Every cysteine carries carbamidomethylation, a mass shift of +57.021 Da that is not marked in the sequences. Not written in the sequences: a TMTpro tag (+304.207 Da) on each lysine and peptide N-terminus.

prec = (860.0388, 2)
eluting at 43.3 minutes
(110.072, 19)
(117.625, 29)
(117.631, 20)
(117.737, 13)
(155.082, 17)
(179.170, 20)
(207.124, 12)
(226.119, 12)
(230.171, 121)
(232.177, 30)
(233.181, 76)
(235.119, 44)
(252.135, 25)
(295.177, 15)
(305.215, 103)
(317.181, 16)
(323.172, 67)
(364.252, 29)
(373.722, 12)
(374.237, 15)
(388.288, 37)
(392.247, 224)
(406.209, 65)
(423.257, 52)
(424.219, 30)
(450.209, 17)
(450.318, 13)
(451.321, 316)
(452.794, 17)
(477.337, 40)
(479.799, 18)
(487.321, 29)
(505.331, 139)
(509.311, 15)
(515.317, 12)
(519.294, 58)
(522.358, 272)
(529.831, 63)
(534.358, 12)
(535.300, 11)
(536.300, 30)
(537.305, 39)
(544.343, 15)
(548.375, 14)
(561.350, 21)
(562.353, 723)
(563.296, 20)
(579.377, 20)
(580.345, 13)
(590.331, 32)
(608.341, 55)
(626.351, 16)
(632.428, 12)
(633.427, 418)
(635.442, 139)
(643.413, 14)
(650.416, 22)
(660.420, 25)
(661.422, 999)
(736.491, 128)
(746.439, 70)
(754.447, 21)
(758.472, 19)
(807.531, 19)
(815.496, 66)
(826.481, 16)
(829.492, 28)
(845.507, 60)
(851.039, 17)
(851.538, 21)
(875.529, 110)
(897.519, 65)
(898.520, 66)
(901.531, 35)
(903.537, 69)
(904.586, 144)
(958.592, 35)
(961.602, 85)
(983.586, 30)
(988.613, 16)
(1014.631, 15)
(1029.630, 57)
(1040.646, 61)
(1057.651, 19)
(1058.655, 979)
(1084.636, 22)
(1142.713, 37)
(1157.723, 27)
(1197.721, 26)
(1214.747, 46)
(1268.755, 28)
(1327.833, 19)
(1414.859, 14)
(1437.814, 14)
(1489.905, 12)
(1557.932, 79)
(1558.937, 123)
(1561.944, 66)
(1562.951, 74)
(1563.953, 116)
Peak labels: 451.32 (y_1 +K); 522.36 (y_2 +A); 635.44 (y_3 +L); 736.49 (y_4 +T); 807.53 (y_5 +A); 904.59 (y_6 +P); 452.79 (y_6++); 961.60 (y_7 +G); 1058.66 (y_8 +P); 529.83 (y_8++); 1157.72 (y_9 +V); 1214.75 (y_10 +G); 1327.83 (y_11 +L); 392.25 (b_1 +S); 505.33 (b_2 +L); 562.35 (b_3 +G); 661.42 (b_4 +V); 758.47 (b_5 +P); 815.50 (b_6 +G); 983.59 (b_8 +PA); 1084.64 (b_9 +T); 1197.72 (b_10 +L); 1268.76 (b_11 +A); 1040.65 (y_8-H2O); 487.32 (b_2-H2O); 544.34 (b_3-H2O); 643.41 (b_4-H2O); 364.25 (a_1); 477.34 (a_2); 534.36 (a_3); 633.43 (a_4); 851.04 (prec-H2O++); 155.08 (PG internal); 226.12 (GPA internal); 252.14 (PGP internal); 323.17 (PGPA internal); 424.22 (PGPAT internal); 537.31 (PGPATL internal); 305.22 (intact tag); 851.54 (prec-H2O++ isotope)
Sequence: SLGVPGPATLAK, near certain
Molecular formula: C66[13C]14H137N15[15N]4O21; Share of listed intensity explained: 71%; Cleavages seen: 11 of 11; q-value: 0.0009; Source protein: FLYWCH family member 2 (FLYWCH2, Q96CP2); Location: 67-78; Protein's organism: Homo sapiens; Neutral mass: 1718.063 Da

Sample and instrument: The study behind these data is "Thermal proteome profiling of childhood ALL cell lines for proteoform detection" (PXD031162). Sample: Homo sapiens. The digestion used trypsin. Acquired on Q Exactive HF with HCD.